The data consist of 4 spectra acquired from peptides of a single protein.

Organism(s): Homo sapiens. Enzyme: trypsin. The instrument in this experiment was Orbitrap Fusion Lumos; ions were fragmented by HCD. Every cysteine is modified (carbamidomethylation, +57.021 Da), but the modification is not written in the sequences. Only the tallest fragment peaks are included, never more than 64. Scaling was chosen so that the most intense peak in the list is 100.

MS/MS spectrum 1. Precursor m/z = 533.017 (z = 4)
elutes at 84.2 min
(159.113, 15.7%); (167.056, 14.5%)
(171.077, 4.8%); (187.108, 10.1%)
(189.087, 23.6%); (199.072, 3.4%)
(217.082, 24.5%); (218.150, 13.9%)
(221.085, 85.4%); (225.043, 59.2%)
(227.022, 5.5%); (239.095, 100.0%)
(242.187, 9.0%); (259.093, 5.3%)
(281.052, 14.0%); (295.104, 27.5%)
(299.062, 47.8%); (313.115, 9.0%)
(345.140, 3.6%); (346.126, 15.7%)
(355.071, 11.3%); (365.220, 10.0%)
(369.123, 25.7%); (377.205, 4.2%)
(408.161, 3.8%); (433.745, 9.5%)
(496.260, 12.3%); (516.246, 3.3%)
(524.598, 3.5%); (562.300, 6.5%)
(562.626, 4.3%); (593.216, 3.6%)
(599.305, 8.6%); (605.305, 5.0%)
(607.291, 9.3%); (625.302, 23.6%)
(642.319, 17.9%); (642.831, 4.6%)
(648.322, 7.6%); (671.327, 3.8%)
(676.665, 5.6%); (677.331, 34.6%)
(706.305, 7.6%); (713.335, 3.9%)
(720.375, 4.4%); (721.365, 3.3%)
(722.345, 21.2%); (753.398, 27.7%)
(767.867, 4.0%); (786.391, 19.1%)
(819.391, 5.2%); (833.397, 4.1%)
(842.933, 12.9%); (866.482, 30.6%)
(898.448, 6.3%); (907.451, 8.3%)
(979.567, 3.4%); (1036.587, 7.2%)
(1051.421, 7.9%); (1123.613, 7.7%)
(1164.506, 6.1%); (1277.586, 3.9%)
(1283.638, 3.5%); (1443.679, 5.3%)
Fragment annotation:
mz,ion
218.150,y2
365.220,y3
496.260,y4
625.302,y5
753.398,y6
377.205,y6 2+
866.482,y7
433.745,y7 2+
979.567,y8
1036.587,y9
1123.613,y10
1283.638,y11
1443.679,y12
722.345,y12 2+
786.391,y13 2+
524.598,y13 3+
842.933,y14 2+
907.451,y15 2+
605.305,y15 3+
648.322,y16 3+
677.331,y17 3+
187.108,b2
607.291,y5-H2O
713.335,y12-H2O 2+
898.448,y15-H2O 2+
159.113,a2
346.126,internal SEQ(deam)
408.161,internal EMF
Interpretation: VSEQ(deam)LKCCSGILKEMFAK
Conf.: 0.98

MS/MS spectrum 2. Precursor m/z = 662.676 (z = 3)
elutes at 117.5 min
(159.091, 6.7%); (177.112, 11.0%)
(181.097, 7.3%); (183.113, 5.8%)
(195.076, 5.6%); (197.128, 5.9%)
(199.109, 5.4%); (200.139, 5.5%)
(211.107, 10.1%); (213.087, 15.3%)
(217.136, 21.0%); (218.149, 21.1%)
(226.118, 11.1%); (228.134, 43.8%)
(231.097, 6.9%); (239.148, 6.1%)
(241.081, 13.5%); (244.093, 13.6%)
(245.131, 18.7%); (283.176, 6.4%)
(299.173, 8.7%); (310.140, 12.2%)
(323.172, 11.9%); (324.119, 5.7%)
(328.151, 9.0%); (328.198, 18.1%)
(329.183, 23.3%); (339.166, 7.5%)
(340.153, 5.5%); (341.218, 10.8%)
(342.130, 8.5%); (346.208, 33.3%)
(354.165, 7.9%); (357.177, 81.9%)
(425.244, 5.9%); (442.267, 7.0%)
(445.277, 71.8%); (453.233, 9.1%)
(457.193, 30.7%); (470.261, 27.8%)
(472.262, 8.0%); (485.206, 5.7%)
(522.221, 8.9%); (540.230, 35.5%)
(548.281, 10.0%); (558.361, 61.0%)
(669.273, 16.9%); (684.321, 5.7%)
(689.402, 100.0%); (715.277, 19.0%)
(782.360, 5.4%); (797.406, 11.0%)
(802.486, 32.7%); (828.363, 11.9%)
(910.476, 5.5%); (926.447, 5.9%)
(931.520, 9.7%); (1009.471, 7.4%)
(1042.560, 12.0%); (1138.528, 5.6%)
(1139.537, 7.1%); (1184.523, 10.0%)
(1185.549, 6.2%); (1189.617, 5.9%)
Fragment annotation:
mz,ion
218.149,y2
346.208,y3
445.277,y4
558.361,y5
689.402,y6
802.486,y7
931.520,y8
1189.617,y10
228.134,b2
357.177,b3
470.261,b4
797.406,b7
926.447,b8
1184.523,b10
328.198,y3-H2O
1042.560,y9-H2O
211.107,b2-NH3
339.166,b3-H2O
340.153,b3-NH3
453.233,b4-NH3
200.139,a2
329.183,a3
442.267,a4
181.097,internal PT-H2O
199.109,internal PT
213.087,internal TE-H2O
217.136,internal IM-CO
231.097,internal TE
244.093,internal NE
245.131,internal IM
299.173,internal VQA
310.140,internal PTE-H2O
328.151,internal PTE
341.218,internal IVQ
457.193,internal PTEE
472.262,internal MIVQ
715.277,internal PTEET(fo)E
Interpretation: INELPTEET(fo)EIMIVQAK
Conf.: 0.90

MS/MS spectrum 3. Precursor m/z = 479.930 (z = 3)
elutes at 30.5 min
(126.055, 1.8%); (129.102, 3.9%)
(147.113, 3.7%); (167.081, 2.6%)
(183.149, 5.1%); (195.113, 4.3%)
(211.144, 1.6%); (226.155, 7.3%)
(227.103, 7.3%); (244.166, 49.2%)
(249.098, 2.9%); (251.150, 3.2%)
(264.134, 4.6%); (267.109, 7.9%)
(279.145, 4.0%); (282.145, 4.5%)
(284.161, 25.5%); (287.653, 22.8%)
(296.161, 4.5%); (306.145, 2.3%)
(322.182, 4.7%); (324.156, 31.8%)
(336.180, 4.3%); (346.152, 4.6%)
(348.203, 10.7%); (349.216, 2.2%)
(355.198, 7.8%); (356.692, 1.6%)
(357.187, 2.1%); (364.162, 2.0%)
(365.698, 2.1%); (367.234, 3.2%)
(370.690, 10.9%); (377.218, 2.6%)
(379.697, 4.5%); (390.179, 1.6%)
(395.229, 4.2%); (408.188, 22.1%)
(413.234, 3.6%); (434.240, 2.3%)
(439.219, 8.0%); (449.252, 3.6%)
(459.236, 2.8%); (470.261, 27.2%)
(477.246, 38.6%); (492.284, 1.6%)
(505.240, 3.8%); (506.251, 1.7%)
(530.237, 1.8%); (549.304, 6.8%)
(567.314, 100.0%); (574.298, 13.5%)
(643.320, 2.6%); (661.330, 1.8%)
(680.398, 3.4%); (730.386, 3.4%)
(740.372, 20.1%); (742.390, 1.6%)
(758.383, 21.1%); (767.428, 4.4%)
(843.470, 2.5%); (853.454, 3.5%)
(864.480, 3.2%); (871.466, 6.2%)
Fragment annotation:
mz,ion
147.113,y1
244.166,y2
470.261,y4
567.314,y5
284.161,y5 2+
680.398,y6
767.428,y7
864.480,y8
211.144,b2
348.203,b3
477.246,b4
574.298,b5
287.653,b5 2+
336.180,b6 2+
758.383,b7
379.697,b7 2+
871.466,b8
129.102,y1-H2O
226.155,y2-H2O
355.198,y3-H2O
549.304,y5-H2O
459.236,b4-H2O
740.372,b7-H2O
370.690,b7-H2O 2+
853.454,b8-H2O
183.149,a2
449.252,a4
730.386,a7
843.470,a8
195.113,internal PP
227.103,internal EP
249.098,internal HE-H2O
251.150,internal IH
264.134,internal PPS-H2O
267.109,internal HE
282.145,internal PPS
306.145,internal EPP-H2O
324.156,internal EPP
346.152,internal HEP-H2O
364.162,internal HEP
395.229,internal PPSL
492.284,internal PPSLP
Interpretation: PIHEPPSLPPEPK
Conf.: 0.99

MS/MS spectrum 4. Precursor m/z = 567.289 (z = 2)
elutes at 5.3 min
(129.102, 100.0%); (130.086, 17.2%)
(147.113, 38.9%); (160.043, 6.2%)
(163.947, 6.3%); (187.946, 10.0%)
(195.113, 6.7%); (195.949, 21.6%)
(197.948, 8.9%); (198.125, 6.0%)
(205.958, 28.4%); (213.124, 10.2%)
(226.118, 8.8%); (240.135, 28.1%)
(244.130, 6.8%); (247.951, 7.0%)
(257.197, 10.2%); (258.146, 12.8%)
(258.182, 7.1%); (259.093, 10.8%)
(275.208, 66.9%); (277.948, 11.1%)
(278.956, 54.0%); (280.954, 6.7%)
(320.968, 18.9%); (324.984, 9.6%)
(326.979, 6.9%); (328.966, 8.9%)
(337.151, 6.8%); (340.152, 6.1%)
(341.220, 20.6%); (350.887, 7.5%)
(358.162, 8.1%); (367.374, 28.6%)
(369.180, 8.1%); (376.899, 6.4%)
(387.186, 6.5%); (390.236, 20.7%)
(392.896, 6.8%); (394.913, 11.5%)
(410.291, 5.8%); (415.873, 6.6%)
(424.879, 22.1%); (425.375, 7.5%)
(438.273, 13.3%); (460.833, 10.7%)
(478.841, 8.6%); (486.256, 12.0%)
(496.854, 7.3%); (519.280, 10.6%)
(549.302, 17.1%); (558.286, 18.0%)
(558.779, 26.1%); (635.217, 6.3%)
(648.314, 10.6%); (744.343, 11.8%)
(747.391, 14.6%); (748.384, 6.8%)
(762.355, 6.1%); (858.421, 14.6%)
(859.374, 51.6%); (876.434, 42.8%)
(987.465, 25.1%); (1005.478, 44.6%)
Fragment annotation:
mz,ion
147.113,y1
275.208,y2
390.236,y3
519.280,y4
747.391,y6
876.434,y7
1005.478,y8
258.146,b2
387.186,b3
486.256,b4
744.343,b6
859.374,b7
987.465,b8
129.102,y1-H2O
130.086,y1-NH3
257.197,y2-H2O
258.182,y2-NH3
858.421,y7-H2O
240.135,b2-H2O
369.180,b3-H2O
558.286,parent-H2O 2+
558.779,parent-NH3 2+
244.130,internal N(deam)K
259.093,internal EE
340.152,internal EEV-H2O
358.162,internal EEV
Interpretation: KEEVEEN(deam)KK
Conf.: 0.99

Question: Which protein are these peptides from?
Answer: Bromodomain-containing protein 4 (BRD4, O60885).

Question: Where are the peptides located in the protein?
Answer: INELPTEETEIMIVQAK (161-177), PIHEPPSLPPEPK (302-314), VSEQLKCCSGILKEMFAK (350-367), KEEVEENKK (554-562).

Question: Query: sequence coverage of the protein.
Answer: Coverage = 57/1362 residues = 4%.